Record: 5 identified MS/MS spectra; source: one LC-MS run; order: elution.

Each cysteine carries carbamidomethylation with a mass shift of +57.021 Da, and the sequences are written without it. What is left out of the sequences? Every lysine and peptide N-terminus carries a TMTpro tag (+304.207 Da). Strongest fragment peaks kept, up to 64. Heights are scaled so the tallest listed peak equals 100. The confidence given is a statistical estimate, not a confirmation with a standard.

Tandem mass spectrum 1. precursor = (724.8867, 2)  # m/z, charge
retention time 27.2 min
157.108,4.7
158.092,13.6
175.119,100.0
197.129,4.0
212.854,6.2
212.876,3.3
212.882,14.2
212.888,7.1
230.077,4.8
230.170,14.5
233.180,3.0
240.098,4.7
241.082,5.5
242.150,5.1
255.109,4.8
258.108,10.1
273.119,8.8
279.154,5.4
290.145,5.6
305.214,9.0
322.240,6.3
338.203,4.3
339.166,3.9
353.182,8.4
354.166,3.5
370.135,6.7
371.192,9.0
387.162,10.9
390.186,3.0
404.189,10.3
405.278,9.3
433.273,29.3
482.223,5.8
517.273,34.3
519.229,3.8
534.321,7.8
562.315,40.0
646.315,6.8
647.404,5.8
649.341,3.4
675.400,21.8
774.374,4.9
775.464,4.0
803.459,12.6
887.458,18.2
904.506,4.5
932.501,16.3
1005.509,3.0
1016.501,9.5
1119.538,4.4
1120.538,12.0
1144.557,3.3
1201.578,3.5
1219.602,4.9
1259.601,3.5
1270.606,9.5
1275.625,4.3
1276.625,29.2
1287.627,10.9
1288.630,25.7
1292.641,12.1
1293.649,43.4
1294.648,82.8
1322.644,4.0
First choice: QELQELNDR
Probability: 99%
Intensity explained: 54%
Order taken from the database: none
Peak labels:
157.108,4.7 <y1-H2O>
158.092,13.6 <y1-NH3>
175.119,100.0 <y1>
197.129,4.0 <none>
212.854,6.2 <none>
212.876,3.3 <none>
212.882,14.2 <none>
212.888,7.1 <none>
230.077,4.8 <ND internal>
230.170,14.5 <none>
233.180,3.0 <none>
240.098,4.7 <QE-H2O internal>
241.082,5.5 <none>
242.150,5.1 <LQ internal>
255.109,4.8 <none>
258.108,10.1 <QE internal>
273.119,8.8 <y2-NH3>
279.154,5.4 <none>
290.145,5.6 <y2>
305.214,9.0 <intact tag>
322.240,6.3 <none>
338.203,4.3 <none>
339.166,3.9 <none>
353.182,8.4 <ELQ-H2O internal>
354.166,3.5 <none>
370.135,6.7 <none>
371.192,9.0 <ELQ internal>
387.162,10.9 <y3-NH3>
390.186,3.0 <none>
404.189,10.3 <y3>
405.278,9.3 <a1>
433.273,29.3 <b1>
482.223,5.8 <none>
517.273,34.3 <y4>
519.229,3.8 <none>
534.321,7.8 <a2>
562.315,40.0 <b2>
646.315,6.8 <y5>
647.404,5.8 <a3>
649.341,3.4 <none>
675.400,21.8 <b3>
774.374,4.9 <y6>
775.464,4.0 <a4>
803.459,12.6 <b4>
887.458,18.2 <y7>
904.506,4.5 <a5>
932.501,16.3 <b5>
1005.509,3.0 <none>
1016.501,9.5 <y8>
1119.538,4.4 <none>
1120.538,12.0 <none>
1144.557,3.3 <none>
1201.578,3.5 <none>
1219.602,4.9 <none>
1259.601,3.5 <none>
1270.606,9.5 <none>
1275.625,4.3 <none>
1276.625,29.2 <none>
1287.627,10.9 <none>
1288.630,25.7 <none>
1292.641,12.1 <none>
1293.649,43.4 <none>
1294.648,82.8 <none>
1322.644,4.0 <none>

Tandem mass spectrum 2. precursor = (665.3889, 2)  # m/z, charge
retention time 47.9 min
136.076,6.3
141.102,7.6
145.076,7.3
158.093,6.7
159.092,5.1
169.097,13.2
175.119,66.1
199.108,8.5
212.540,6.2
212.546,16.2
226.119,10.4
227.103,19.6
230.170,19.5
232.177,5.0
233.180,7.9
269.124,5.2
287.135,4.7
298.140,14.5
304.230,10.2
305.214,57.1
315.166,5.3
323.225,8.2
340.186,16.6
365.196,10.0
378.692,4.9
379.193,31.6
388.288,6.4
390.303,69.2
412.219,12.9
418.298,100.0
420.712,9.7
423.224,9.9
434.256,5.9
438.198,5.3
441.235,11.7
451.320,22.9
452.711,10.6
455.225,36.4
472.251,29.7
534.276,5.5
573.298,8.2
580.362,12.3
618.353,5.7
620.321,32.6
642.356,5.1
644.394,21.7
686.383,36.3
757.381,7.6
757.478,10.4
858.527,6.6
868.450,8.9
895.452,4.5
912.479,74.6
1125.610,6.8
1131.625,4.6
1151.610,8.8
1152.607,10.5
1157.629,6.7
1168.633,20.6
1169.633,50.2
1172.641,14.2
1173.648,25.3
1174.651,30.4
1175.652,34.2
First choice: LPELTPAER
Probability: 99%
Intensity explained: 54%
Protein match: Galactose-1-phosphate uridylyltransferase (Galt, P43424)
Organism: Rattus norvegicus
Order taken from the database: P2-E3, P6-E8
Peak labels:
136.076,6.3 <none>
141.102,7.6 <PA-CO internal>
145.076,7.3 <none>
158.093,6.7 <y1-NH3>
159.092,5.1 <none>
169.097,13.2 <PA internal>
175.119,66.1 <y1>
199.108,8.5 <TP internal>
212.540,6.2 <none>
212.546,16.2 <none>
226.119,10.4 <none>
227.103,19.6 <PE internal>
230.170,19.5 <none>
232.177,5.0 <none>
233.180,7.9 <none>
269.124,5.2 <none>
287.135,4.7 <y2-NH3>
298.140,14.5 <PAE internal>
304.230,10.2 <none>
305.214,57.1 <intact tag>
315.166,5.3 <none>
323.225,8.2 <none>
340.186,16.6 <PEL internal>
365.196,10.0 <none>
378.692,4.9 <none>
379.193,31.6 <none>
388.288,6.4 <none>
390.303,69.2 <a1>
412.219,12.9 <none>
418.298,100.0 <b1>
420.712,9.7 <none>
423.224,9.9 <none>
434.256,5.9 <none>
438.198,5.3 <none>
441.235,11.7 <PELT internal>
451.320,22.9 <none>
452.711,10.6 <none>
455.225,36.4 <y4-NH3>
472.251,29.7 <y4>
534.276,5.5 <none>
573.298,8.2 <y5>
580.362,12.3 <none>
618.353,5.7 <none>
620.321,32.6 <none>
642.356,5.1 <none>
644.394,21.7 <b3>
686.383,36.3 <y6>
757.381,7.6 <none>
757.478,10.4 <b4>
858.527,6.6 <b5>
868.450,8.9 <none>
895.452,4.5 <y8-NH3>
912.479,74.6 <y8>
1125.610,6.8 <none>
1131.625,4.6 <none>
1151.610,8.8 <none>
1152.607,10.5 <none>
1157.629,6.7 <none>
1168.633,20.6 <none>
1169.633,50.2 <none>
1172.641,14.2 <none>
1173.648,25.3 <none>
1174.651,30.4 <none>
1175.652,34.2 <none>

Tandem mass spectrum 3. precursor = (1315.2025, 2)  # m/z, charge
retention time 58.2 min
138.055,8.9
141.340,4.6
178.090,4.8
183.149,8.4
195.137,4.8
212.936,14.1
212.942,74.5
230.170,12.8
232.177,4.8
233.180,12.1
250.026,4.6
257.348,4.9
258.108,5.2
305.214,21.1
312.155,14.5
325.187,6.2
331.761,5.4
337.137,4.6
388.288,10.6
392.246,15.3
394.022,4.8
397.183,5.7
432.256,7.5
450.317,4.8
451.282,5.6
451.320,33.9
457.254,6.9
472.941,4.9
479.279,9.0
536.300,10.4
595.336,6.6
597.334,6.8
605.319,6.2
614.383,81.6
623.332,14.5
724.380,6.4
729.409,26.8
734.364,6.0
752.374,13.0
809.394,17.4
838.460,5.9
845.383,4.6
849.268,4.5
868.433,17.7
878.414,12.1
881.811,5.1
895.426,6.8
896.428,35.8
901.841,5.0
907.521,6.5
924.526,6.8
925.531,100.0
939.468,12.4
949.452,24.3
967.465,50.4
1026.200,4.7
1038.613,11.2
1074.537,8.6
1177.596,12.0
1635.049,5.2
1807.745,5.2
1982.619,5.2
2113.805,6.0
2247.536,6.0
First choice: SSGSEGSAPINNSVIPVDYK
Probability: 99%
Intensity explained: 65%
Protein match: Dual specificity calcium/calmodulin-dependent 3',5'-cyclic nucleotide phosphodiesterase 1C (Pde1c, Q63421)
Organism: Rattus norvegicus
Order taken from the database: P9-I10, N11-V14, P16-V17
Peak labels:
138.055,8.9 <none>
141.340,4.6 <none>
178.090,4.8 <none>
183.149,8.4 <none>
195.137,4.8 <none>
212.936,14.1 <none>
212.942,74.5 <none>
230.170,12.8 <none>
232.177,4.8 <none>
233.180,12.1 <none>
250.026,4.6 <none>
257.348,4.9 <none>
258.108,5.2 <none>
305.214,21.1 <intact tag>
312.155,14.5 <PVD internal>
325.187,6.2 <PIN internal>
331.761,5.4 <none>
337.137,4.6 <none>
388.288,10.6 <none>
392.246,15.3 <b1>
394.022,4.8 <none>
397.183,5.7 <none>
432.256,7.5 <none>
450.317,4.8 <none>
451.282,5.6 <a2>
451.320,33.9 <y1>
457.254,6.9 <none>
472.941,4.9 <none>
479.279,9.0 <b2>
536.300,10.4 <b3>
595.336,6.6 <a4>
597.334,6.8 <none>
605.319,6.2 <b4-H2O>
614.383,81.6 <y2>
623.332,14.5 <b4>
724.380,6.4 <a5>
729.409,26.8 <y3>
734.364,6.0 <b5-H2O>
752.374,13.0 <b5>
809.394,17.4 <b6>
838.460,5.9 <none>
845.383,4.6 <none>
849.268,4.5 <none>
868.433,17.7 <a7>
878.414,12.1 <b7-H2O>
881.811,5.1 <none>
895.426,6.8 <none>
896.428,35.8 <b7>
901.841,5.0 <none>
907.521,6.5 <y5-H2O>
924.526,6.8 <none>
925.531,100.0 <y5>
939.468,12.4 <a8>
949.452,24.3 <b8-H2O>
967.465,50.4 <b8>
1026.200,4.7 <none>
1038.613,11.2 <y6>
1074.537,8.6 <none>
1177.596,12.0 <b10>
1635.049,5.2 <none>
1807.745,5.2 <none>
1982.619,5.2 <none>
2113.805,6.0 <none>
2247.536,6.0 <none>

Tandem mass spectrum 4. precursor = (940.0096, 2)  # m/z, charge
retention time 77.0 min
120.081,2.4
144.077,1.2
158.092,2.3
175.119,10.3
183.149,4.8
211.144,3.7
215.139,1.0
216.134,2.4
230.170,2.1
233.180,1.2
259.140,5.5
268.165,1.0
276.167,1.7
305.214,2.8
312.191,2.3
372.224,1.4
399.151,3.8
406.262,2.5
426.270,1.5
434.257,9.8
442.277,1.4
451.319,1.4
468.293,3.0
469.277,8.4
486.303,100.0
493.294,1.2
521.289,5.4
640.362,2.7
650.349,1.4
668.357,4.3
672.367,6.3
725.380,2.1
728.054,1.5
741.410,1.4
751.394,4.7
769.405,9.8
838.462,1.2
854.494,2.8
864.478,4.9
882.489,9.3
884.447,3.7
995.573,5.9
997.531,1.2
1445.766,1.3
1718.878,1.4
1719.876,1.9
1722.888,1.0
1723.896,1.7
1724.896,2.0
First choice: ESFTLLPDADPLTR
Probability: 99%
Intensity explained: 90%
Protein match: Junction mediating and regulatory protein, p53 cofactor (Jmy, M0R8J3)
Organism: Rattus norvegicus
Order taken from the database: P7-D8, A9-D10, P11-L12
Peak labels:
120.081,2.4 <immonium F>
144.077,1.2 <none>
158.092,2.3 <y1-NH3>
175.119,10.3 <y1>
183.149,4.8 <LP-CO internal>
211.144,3.7 <LP internal>
215.139,1.0 <TL internal>
216.134,2.4 <none>
230.170,2.1 <none>
233.180,1.2 <none>
259.140,5.5 <y2-NH3>
268.165,1.0 <none>
276.167,1.7 <y2>
305.214,2.8 <intact tag>
312.191,2.3 <PLT internal>
372.224,1.4 <y3-NH3>
399.151,3.8 <PDAD internal>
406.262,2.5 <a1>
426.270,1.5 <none>
434.257,9.8 <b1>
442.277,1.4 <none>
451.319,1.4 <none>
468.293,3.0 <y4-H2O>
469.277,8.4 <y4-NH3>
486.303,100.0 <y4>
493.294,1.2 <a2>
521.289,5.4 <b2>
640.362,2.7 <a3>
650.349,1.4 <b3-H2O>
668.357,4.3 <b3>
672.367,6.3 <y6>
725.380,2.1 <none>
728.054,1.5 <none>
741.410,1.4 <a4>
751.394,4.7 <b4-H2O>
769.405,9.8 <b4>
838.462,1.2 <none>
854.494,2.8 <a5>
864.478,4.9 <b5-H2O>
882.489,9.3 <b5>
884.447,3.7 <y8>
995.573,5.9 <b6>
997.531,1.2 <y9>
1445.766,1.3 <y13>
1718.878,1.4 <none>
1719.876,1.9 <none>
1722.888,1.0 <none>
1723.896,1.7 <none>
1724.896,2.0 <none>

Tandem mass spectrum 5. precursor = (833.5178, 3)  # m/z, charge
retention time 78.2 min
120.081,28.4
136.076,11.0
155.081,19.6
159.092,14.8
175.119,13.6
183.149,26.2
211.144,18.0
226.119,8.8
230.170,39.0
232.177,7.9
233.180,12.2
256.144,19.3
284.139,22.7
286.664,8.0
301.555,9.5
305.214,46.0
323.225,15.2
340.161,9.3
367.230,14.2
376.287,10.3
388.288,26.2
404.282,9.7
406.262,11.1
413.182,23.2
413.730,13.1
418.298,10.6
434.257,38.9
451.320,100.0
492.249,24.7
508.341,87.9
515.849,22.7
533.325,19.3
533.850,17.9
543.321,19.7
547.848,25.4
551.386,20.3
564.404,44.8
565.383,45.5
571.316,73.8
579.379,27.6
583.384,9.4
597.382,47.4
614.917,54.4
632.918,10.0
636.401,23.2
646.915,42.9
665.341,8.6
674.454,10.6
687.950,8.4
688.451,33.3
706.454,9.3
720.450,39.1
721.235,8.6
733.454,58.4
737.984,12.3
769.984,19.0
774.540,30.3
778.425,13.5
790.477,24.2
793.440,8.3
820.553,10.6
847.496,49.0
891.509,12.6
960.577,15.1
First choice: M[Oxidation]KPLVVFVLGGPGAGK
Probability: 99%
Intensity explained: 42%
Protein match: UMP-CMP kinase (Cmpk1, Q4KM73)
Organism: Rattus norvegicus
Order taken from the database: M1-L4
Peak labels:
120.081,28.4 <immonium F>
136.076,11.0 <none>
155.081,19.6 <none>
159.092,14.8 <none>
175.119,13.6 <none>
183.149,26.2 <none>
211.144,18.0 <none>
226.119,8.8 <PGA internal>
230.170,39.0 <none>
232.177,7.9 <none>
233.180,12.2 <none>
256.144,19.3 <none>
284.139,22.7 <none>
286.664,8.0 <none>
301.555,9.5 <none>
305.214,46.0 <intact tag>
323.225,15.2 <none>
340.161,9.3 <none>
367.230,14.2 <y5²⁺>
376.287,10.3 <none>
388.288,26.2 <none>
404.282,9.7 <none>
406.262,11.1 <none>
413.182,23.2 <none>
413.730,13.1 <none>
418.298,10.6 <none>
434.257,38.9 <none>
451.320,100.0 <y1>
492.249,24.7 <none>
508.341,87.9 <y2>
515.849,22.7 <none>
533.325,19.3 <none>
533.850,17.9 <none>
543.321,19.7 <none>
547.848,25.4 <b4²⁺>
551.386,20.3 <none>
564.404,44.8 <none>
565.383,45.5 <none>
571.316,73.8 <none>
579.379,27.6 <y3>
583.384,9.4 <none>
597.382,47.4 <b5²⁺>
614.917,54.4 <none>
632.918,10.0 <none>
636.401,23.2 <y4>
646.915,42.9 <b6²⁺>
665.341,8.6 <none>
674.454,10.6 <none>
687.950,8.4 <none>
688.451,33.3 <none>
706.454,9.3 <none>
720.450,39.1 <b7²⁺>
721.235,8.6 <none>
733.454,58.4 <y5>
737.984,12.3 <none>
769.984,19.0 <b8²⁺>
774.540,30.3 <none>
778.425,13.5 <none>
790.477,24.2 <y6>
793.440,8.3 <none>
820.553,10.6 <b2-CH4SO>
847.496,49.0 <y7>
891.509,12.6 <none>
960.577,15.1 <y8>

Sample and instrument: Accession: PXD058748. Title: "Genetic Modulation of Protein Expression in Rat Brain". The sample was prepared from Rattus norvegicus. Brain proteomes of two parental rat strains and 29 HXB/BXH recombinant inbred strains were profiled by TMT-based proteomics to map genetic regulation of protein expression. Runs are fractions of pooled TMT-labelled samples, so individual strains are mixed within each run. Sample conditions: material: whole brain. Proteins were subjected to digestion with trypsin. Fragmentation was carried out by HCD, with Orbitrap Fusion as the instrument.